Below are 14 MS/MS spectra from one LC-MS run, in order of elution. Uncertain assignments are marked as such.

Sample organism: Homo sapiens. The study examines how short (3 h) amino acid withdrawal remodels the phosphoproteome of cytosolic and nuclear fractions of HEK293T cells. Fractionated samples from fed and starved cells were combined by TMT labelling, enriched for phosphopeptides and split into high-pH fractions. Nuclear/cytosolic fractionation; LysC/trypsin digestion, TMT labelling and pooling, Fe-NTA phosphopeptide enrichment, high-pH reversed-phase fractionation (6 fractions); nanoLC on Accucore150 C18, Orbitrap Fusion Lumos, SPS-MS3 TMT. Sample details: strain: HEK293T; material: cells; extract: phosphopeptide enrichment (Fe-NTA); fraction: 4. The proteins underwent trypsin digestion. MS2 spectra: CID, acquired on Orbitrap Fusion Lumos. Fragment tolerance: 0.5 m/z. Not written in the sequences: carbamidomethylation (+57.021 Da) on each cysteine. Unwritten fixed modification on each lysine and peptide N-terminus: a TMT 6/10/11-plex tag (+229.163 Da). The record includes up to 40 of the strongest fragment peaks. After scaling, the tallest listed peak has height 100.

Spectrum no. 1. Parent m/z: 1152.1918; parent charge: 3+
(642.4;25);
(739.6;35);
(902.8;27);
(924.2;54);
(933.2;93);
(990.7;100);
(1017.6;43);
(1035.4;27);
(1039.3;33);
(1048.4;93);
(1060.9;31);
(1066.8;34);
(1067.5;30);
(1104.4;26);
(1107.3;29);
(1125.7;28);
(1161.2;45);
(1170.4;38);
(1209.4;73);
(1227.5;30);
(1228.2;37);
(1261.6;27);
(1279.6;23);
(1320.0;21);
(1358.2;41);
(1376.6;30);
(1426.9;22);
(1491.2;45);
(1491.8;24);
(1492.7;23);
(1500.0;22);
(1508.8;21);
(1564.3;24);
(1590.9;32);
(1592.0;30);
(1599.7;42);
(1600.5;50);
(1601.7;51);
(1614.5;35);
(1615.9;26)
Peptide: KMS(+79.97)DDEDDDEEEYGKEEHEK isolated at M+1
Reliability: secure, 99%
Competing matches: n/a
Measured neutral mass: 3453.554 Da (M+1 peak)
What each peak is:
* 642.4 = y(3)
* 739.6 = y(8)(2+)
* 924.2 = b(11)(2+) or y(11)-H2O(2+)
* 933.2 = y(11)(2+)
* 990.7 = y(12)(2+)
* 1017.6 = b(5)-H3PO4
* 1048.4 = y(13)(2+)
* 1170.4 = y(15)(2+)
* 1227.5 = y(16)(2+)
* 1261.6 = b(7)-H3PO4
* 1320.0 = y(18)-H3PO4(2+)
* 1376.6 = b(8)-H3PO4
* 1491.2 = b(19)-H3PO4(2+)
* 1491.8 = b(9)-H3PO4
* 1492.7 = b(9)-H3PO4 13C

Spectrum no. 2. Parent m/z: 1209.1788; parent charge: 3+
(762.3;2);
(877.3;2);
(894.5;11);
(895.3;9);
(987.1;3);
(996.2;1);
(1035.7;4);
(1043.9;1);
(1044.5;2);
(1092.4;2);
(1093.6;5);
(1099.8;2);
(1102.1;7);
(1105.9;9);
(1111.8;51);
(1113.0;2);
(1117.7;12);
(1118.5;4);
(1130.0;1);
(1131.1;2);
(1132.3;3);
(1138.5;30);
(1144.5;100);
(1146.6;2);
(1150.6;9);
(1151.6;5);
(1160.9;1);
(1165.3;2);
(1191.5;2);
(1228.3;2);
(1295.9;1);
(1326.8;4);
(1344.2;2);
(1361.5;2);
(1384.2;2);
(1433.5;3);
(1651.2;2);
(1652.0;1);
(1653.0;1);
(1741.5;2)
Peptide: KGFEEEHKDS(+79.97)DDDS(+79.97)S(+79.97)DDEQEK
Reliability: favoured, 80%
Competing matches: n/a
Measured neutral mass: 3624.515 Da
What each peak is:
* 762.3 = y(4)
* 877.3 = y(5)
* 894.5 = b(9)(2+)
* 1035.7 = b(11)(2+)
* 1150.6 = b(13)(2+)

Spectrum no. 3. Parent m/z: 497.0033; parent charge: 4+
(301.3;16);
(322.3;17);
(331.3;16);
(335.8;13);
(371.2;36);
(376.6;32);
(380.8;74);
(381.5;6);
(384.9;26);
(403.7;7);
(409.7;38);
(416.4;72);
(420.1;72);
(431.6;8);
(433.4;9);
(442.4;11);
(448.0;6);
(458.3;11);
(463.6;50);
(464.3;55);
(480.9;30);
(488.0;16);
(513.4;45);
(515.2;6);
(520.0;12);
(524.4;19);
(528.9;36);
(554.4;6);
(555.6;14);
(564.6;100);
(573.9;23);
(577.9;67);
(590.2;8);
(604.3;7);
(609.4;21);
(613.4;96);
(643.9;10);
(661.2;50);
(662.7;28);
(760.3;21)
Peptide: N(+0.98)GSTAVAESVAS(+79.97)PQK
Reliability: probable, 90%
Competing matches: n/a
Mass error: -4.0 ppm | Measured neutral mass: 1983.984 Da
What each peak is:
* 301.3 = y(3)(2+)
* 335.8 = y(4)-H3PO4(2+)
* 384.9 = y(4)(2+)
* 416.4 = b(7)(2+)
* 420.1 = y(5)(2+)
* 464.3 = y(7)-H3PO4(2+)
* 480.9 = b(8)(2+)
* 513.4 = y(7)(2+)
* 515.2 = b(9)-H2O(2+)
* 524.4 = b(9)(2+)
* 528.9 = y(8)-H3PO4(2+)
* 573.9 = b(10)(2+)
* 577.9 = y(8)(2+)
* 590.2 = b(4)
* 604.3 = y(9)-H2O(2+)
* 609.4 = b(11)(2+)
* 613.4 = y(9)(2+)
* 643.9 = b(12)-H3PO4(2+)
* 661.2 = b(5)
* 662.7 = y(10)(2+)
* 760.3 = b(6)

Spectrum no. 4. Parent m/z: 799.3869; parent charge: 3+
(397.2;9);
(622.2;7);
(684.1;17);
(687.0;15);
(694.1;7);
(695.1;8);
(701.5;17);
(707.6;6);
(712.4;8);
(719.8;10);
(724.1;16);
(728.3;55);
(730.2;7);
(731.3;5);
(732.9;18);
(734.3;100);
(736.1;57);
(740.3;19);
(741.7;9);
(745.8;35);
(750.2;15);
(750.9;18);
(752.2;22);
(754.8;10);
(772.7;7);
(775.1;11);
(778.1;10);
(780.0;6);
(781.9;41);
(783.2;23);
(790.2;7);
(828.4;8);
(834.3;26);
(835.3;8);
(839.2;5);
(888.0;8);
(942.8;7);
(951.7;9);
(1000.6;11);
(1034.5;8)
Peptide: S(+79.97)PQPDPVKT(+79.97)PTSS(+79.97)K
Reliability: uncertain, 60%
Competing matches: S(+79.97)PQPDPVKT(+79.97)PTS(+79.97)SK [outside chance, 30%]; S(+79.97)PQPDPVKT(+79.97)PT(+79.97)SSK [outside chance, 5%]
Same sequence; the site is what is uncertain.
Measured neutral mass: 2395.139 Da
What each peak is, assuming the first:
* 397.2 = b(1)
* 622.2 = b(3)
* 684.1 = y(7)(2+)
* 736.1 = b(9)-H3PO4(2+)
* 781.9 = y(9)(2+)
* 828.4 = y(5)
* 834.3 = b(5)
* 839.2 = y(11)-H3PO4(2+)
* 888.0 = y(11)(2+)
* 951.7 = y(13)-H3PO4(2+) or y(12)(2+)
* 1000.6 = y(13)(2+)

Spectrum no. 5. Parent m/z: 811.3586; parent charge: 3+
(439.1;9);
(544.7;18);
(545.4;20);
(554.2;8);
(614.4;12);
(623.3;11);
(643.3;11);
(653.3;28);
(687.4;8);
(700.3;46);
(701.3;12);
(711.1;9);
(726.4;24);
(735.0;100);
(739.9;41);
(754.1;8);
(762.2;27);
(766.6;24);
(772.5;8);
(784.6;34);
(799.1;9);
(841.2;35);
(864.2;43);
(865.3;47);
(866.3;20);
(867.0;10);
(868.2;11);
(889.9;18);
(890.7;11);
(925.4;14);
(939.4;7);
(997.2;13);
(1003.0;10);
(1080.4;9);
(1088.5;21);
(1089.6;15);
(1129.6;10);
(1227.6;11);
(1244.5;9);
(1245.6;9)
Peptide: NPQMPQYSS(+79.97)PQPGSALS(+79.97)PR isolated at M+1
Reliability: favoured, 75%
Competing matches: NPQMPQYS(+79.97)SPQPGSALS(+79.97)PR isolated at M+1 [outside chance, 15%]
Same sequence; the site is what is uncertain.
Measured neutral mass: 2431.054 Da (M+1 peak)
What each peak is, assuming the first:
* 439.1 = y(3)
* 545.4 = y(10)(2+)
* 623.3 = y(5)
* 700.3 = b(4)
* 701.3 = b(4) 13C
* 754.1 = y(13)(2+)
* 784.6 = b(11)(2+)
* 864.2 = y(8)
* 925.4 = b(6)
* 997.2 = b(16)(2+)
* 1080.4 = b(17)(2+)
* 1088.5 = b(7)
* 1089.6 = b(7) 13C
* 1244.5 = b(9)-H3PO4
* 1245.6 = b(9)-H3PO4 13C

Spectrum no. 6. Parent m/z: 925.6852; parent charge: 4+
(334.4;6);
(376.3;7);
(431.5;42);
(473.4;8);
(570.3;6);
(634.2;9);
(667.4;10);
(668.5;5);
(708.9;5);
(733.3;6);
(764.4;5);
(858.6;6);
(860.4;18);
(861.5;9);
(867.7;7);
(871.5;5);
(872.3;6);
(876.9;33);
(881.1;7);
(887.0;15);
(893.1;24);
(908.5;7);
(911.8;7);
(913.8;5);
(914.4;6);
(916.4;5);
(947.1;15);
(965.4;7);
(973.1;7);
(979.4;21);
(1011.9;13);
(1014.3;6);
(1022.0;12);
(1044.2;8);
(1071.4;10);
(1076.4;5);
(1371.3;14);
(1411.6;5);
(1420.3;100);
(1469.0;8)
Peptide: RADDFPVRDDPSDVT(+79.97)DEDEGPAEPPPPPK isolated at M+1
Reliability: uncertain, 60%
Competing matches: RADDFPVRDDPS(+79.97)DVTDEDEGPAEPPPPPK isolated at M+1 [outside chance, 30%]
Same sequence; the site is what is uncertain.
Measured neutral mass: 3698.712 Da (M+1 peak)
What each peak is, assuming the first:
* 334.4 = y(4)(2+)
* 376.3 = y(1)
* 431.5 = y(6)(2+)
* 473.4 = y(2)
* 570.3 = y(3)
* 667.4 = y(4)
* 668.5 = y(4) 13C
* 708.9 = b(10)(2+)
* 764.4 = y(5)
* 858.6 = b(13)(2+)
* 947.1 = b(23)(3+)
* 979.4 = b(24)(3+)
* 1011.9 = b(25)(3+)
* 1071.4 = b(17)-H3PO4(2+)

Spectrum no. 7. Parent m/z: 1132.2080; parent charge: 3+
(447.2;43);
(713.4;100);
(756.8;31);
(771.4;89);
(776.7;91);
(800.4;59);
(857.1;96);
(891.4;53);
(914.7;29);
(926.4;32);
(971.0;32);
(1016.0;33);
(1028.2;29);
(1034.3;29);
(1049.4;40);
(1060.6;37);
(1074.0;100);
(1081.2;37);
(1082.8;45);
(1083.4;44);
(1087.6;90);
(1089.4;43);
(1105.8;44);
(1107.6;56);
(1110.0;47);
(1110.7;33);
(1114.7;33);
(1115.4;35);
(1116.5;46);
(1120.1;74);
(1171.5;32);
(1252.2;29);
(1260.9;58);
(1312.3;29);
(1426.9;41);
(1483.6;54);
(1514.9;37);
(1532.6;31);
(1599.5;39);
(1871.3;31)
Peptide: TPTGNAPSSES(+79.97)DIDISSPNVSHDESIAK isolated at M+1
Reliability: favoured, 65%
Competing matches: TPTGNAPSS(+79.97)ESDIDISSPNVSHDESIAK isolated at M+1 [outside chance, 20%]; TPTGNAPS(+79.97)SESDIDISSPNVSHDESIAK isolated at M+1 [outside chance, 10%]
Same sequence; the site is what is uncertain.
Measured neutral mass: 3393.602 Da (M+1 peak)
What each peak is, assuming the first:
* 447.2 = y(2)
* 713.4 = y(11)(2+)
* 771.4 = b(6)
* 800.4 = y(13)(2+)
* 857.1 = y(14)(2+)
* 891.4 = y(6)
* 914.7 = y(15)(2+)
* 971.0 = y(16)(2+)
* 1028.2 = y(17)(2+)
* 1115.4 = y(8)
* 1171.5 = b(10)
* 1252.2 = b(22)(2+)
* 1312.3 = y(22)(2+)
* 1483.6 = y(26)(2+)
* 1532.6 = y(27)(2+)

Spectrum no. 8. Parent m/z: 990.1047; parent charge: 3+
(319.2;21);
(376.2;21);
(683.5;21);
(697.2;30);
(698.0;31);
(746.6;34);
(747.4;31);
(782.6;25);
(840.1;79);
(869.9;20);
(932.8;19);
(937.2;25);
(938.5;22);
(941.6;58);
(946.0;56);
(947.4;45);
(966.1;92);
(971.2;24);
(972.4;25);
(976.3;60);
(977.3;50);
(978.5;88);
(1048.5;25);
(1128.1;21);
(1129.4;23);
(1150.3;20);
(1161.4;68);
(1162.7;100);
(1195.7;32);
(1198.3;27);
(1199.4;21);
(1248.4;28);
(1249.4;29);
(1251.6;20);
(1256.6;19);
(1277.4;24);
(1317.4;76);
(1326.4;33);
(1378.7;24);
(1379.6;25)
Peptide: FQGASNLTLSETQN(+0.98)GDVS(+79.97)EETMGSR
Reliability: favoured, 65%
Competing matches: FQGASN(+0.98)LTLSETQNGDVS(+79.97)EETMGSR [outside chance, 5%]
Measured neutral mass: 2967.292 Da
What each peak is, assuming the first:
* 319.2 = y(3)
* 697.2 = y(13)-H3PO4(2+)
* 747.4 = y(14)-H3PO4(2+)
* 938.5 = b(16)-H2O(2+)
* 947.4 = b(7) or b(16)(2+)
* 976.3 = y(8)
* 1048.5 = b(8)

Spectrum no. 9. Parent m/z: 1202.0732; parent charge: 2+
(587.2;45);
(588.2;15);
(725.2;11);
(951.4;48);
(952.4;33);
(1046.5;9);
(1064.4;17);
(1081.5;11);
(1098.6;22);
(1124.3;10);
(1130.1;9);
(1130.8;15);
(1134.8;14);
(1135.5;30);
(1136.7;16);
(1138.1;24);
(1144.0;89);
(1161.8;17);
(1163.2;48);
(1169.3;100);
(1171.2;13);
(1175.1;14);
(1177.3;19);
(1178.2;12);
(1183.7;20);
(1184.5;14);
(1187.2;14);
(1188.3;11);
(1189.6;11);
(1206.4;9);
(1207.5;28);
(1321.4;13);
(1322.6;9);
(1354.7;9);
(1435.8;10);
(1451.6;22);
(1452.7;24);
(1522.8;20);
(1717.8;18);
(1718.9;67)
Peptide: NSSS(+79.97)PVSLDAALPESSNVYR isolated at M+1
Reliability: uncertain, 55%
Competing matches: NS(+79.97)SSPVSLDAALPESSNVYR isolated at M+1 [outside chance, 15%]; NSS(+79.97)SPVSLDAALPESSNVYR isolated at M+1 [outside chance, 10%]; NSSSPVS(+79.97)LDAALPESSNVYR isolated at M+1 [outside chance, 5%]
Same sequence; the site is what is uncertain.
Measured neutral mass: 2402.132 Da (M+1 peak)
What each peak is, assuming the first:
* 587.2 = b(4)-H3PO4
* 588.2 = b(4)-H3PO4 13C
* 725.2 = y(6)
* 951.4 = y(8)
* 952.4 = y(8) 13C
* 1046.5 = y(9)-H2O
* 1064.4 = y(9) or b(8)-NH3
* 1081.5 = b(8)
* 1098.6 = b(9)-H3PO4
* 1135.5 = y(10)
* 1136.7 = y(10) 13C
* 1206.4 = y(11)
* 1451.6 = b(12)
* 1452.7 = b(12) 13C
* 1717.8 = y(16)

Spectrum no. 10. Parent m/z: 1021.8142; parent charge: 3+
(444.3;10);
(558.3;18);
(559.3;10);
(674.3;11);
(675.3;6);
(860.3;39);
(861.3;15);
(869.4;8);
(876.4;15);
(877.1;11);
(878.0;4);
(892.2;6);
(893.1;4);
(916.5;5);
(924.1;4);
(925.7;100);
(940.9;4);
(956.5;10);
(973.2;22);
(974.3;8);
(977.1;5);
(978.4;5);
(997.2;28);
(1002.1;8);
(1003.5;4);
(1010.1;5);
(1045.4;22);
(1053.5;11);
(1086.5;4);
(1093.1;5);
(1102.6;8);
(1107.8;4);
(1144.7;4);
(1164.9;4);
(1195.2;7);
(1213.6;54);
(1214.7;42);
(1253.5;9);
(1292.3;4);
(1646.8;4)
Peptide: QTVPDVNTEPS(+79.97)QNEQIIWDDPTAR isolated at M+1
Reliability: probable, 85%
Competing matches: QTVPDVNTEPS(+79.97)QN(+0.98)EQIIWDDPTAR [outside chance, 10%]
Deamidation and a 13C precursor both add about 1 Da.
Measured neutral mass: 3062.421 Da (M+1 peak)
What each peak is, assuming the first:
* 444.3 = y(4)
* 558.3 = b(3)
* 559.3 = y(5)
* 674.3 = y(6)
* 675.3 = y(6) 13C
* 860.3 = y(7)
* 861.3 = y(7) 13C
* 869.4 = b(6)
* 876.4 = y(15)-H3PO4(2+) or b(14)-H3PO4(2+)
* 877.1 = y(14)(2+)
* 925.7 = y(15)(2+)
* 940.9 = y(16)-H3PO4(2+)
* 956.5 = y(8)-NH3
* 1045.4 = b(16)(2+)
* 1053.5 = b(17)-H3PO4(2+)
* 1086.5 = y(9)
* 1093.1 = b(17)-H2O(2+)
* 1195.2 = b(18)(2+)
* 1213.6 = b(9)
* 1214.7 = b(9) 13C
* 1253.5 = y(21)(2+) or y(22)-H3PO4(2+)

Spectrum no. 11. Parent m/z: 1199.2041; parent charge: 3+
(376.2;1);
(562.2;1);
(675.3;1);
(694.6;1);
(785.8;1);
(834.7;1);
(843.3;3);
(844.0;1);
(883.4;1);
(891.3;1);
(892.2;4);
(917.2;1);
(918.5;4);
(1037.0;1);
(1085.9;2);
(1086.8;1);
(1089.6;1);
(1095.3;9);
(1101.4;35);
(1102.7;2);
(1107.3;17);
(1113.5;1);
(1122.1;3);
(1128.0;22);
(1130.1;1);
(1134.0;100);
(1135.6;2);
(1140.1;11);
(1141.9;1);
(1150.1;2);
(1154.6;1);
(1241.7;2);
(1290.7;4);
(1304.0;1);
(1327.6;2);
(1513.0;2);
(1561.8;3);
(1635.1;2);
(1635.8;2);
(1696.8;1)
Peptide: KSEDSLLRNS(+79.97)DEEES(+79.97)AS(+79.97)ESELWK
Reliability: favoured, 70%
Competing matches: KSEDS(+79.97)LLRNSDEEES(+79.97)AS(+79.97)ESELWK [outside chance, 15%]; KSEDSLLRNS(+79.97)DEEES(+79.97)ASES(+79.97)ELWK [outside chance, 5%]
Same sequence; the site is what is uncertain.
Measured neutral mass: 3594.590 Da
What each peak is, assuming the first:
* 843.3 = b(11)-H3PO4(2+)
* 892.2 = b(11)(2+)
* 918.5 = b(4)
* 1089.6 = y(7)-H3PO4
* 1134.0 = y(16)-H3PO4(2+)
* 1290.7 = y(19)-H3PO4(2+)
* 1327.6 = y(9)-H3PO4
* 1561.8 = b(22)-H3PO4(2+)

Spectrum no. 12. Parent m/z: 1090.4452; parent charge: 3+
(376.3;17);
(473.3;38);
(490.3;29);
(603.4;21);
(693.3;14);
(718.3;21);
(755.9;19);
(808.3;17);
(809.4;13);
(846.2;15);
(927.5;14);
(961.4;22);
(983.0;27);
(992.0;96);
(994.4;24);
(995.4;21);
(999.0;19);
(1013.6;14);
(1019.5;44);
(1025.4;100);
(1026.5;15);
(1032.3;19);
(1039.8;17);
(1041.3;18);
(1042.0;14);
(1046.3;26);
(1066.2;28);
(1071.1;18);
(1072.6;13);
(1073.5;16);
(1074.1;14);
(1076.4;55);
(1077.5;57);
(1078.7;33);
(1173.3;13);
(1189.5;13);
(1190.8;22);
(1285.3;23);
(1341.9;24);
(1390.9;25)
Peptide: NTFTDWS(+79.97)DNDS(+79.97)DYEIDDQDLNK isolated at M+1
Reliability: uncertain, 55%
Competing matches: NTFTDWS(+79.97)DNDSDY(+79.97)EIDDQDLNK isolated at M+1 [outside chance, 15%]; NTFTDWSDNDS(+79.97)DY(+79.97)EIDDQDLNK isolated at M+1 [outside chance, 15%]; NTFTDWS(+79.97)DN(+0.98)DS(+79.97)DYEIDDQDLNK [outside chance, 10%]
Measured neutral mass: 3268.314 Da (M+1 peak)
What each peak is, assuming the first:
* 376.3 = y(1)
* 490.3 = y(2)
* 603.4 = y(3)
* 693.3 = b(4)
* 718.3 = y(4)
* 808.3 = b(5)
* 846.2 = y(5)
* 961.4 = y(6)
* 994.4 = b(6)
* 1076.4 = y(7)
* 1189.5 = y(8)

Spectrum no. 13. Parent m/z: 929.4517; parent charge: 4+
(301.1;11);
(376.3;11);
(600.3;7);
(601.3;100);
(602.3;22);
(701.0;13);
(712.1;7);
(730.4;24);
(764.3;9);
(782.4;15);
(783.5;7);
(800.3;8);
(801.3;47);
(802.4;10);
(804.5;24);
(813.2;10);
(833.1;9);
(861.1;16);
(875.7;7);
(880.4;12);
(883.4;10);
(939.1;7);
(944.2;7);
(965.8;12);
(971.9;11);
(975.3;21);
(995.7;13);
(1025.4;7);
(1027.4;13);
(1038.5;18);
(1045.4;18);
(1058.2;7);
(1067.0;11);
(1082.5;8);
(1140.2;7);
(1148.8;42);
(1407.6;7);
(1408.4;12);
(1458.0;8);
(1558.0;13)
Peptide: TAQQNGDT(+79.97)PEAQGLDITTYGESNLVAEPQK isolated at M+1
Reliability: favoured, 75%
Competing matches: TAQQNGDTPEAQGLDIT(+79.97)TYGESNLVAEPQK isolated at M+1 [outside chance, 5%]
Same sequence; the site is what is uncertain.
Measured neutral mass: 3713.778 Da (M+1 peak)
What each peak is, assuming the first:
* 301.1 = y(3)(2+)
* 376.3 = y(1)
* 601.3 = y(3)
* 602.3 = y(3) 13C
* 701.0 = y(11)(2+)
* 730.4 = y(4)
* 782.4 = y(12)(2+)
* 801.3 = y(5)
* 802.4 = y(5) 13C
* 804.5 = b(13)(2+)
* 833.1 = y(13)(2+)
* 861.1 = b(14)(2+)
* 883.4 = y(14)(2+) or y(6)-NH3
* 975.3 = b(16)(2+)
* 1025.4 = b(17)(2+)
* 1027.4 = b(8)-H3PO4 or b(18)-H3PO4(2+)
* 1045.4 = y(17)-H2O(2+) or y(17)-NH3(2+)
* 1067.0 = b(18)-H2O(2+)
* 1082.5 = y(18)(2+)
* 1148.8 = b(19)-H2O(2+)
* 1407.6 = b(24)(2+)
* 1408.4 = b(25)-H3PO4(2+)

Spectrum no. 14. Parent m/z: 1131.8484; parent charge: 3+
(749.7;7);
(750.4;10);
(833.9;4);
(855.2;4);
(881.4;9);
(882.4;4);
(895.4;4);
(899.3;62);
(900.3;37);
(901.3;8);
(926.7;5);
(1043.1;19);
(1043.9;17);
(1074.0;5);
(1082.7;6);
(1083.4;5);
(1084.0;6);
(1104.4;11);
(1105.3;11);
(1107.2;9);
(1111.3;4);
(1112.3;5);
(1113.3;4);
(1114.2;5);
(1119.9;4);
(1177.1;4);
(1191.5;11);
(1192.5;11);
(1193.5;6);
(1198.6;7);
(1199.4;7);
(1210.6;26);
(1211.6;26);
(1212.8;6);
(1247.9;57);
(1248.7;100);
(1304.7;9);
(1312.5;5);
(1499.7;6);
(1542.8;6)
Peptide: DEPQTVPDVPSFGES(+79.97)PPLSPIDMDTQER isolated at M+1
Reliability: uncertain, 50%
Competing matches: DEPQTVPDVPSFGES(+79.97)PPLSPIDMDTQ(+0.98)ER [outside chance, 25%]; DEPQTVPDVPS(+79.97)FGESPPLSPIDMDTQER isolated at M+1 [outside chance, 10%]
Measured neutral mass: 3392.523 Da (M+1 peak)
What each peak is, assuming the first:
* 881.4 = b(6)-H2O
* 899.3 = b(6) or b(15)-H3PO4(2+)
* 1043.1 = y(19)-H3PO4(2+)
* 1104.4 = y(9)
* 1191.5 = y(10)
* 1198.6 = y(22)-H3PO4(2+)
* 1210.6 = b(9)
* 1247.9 = y(22)(2+)
* 1304.7 = y(11)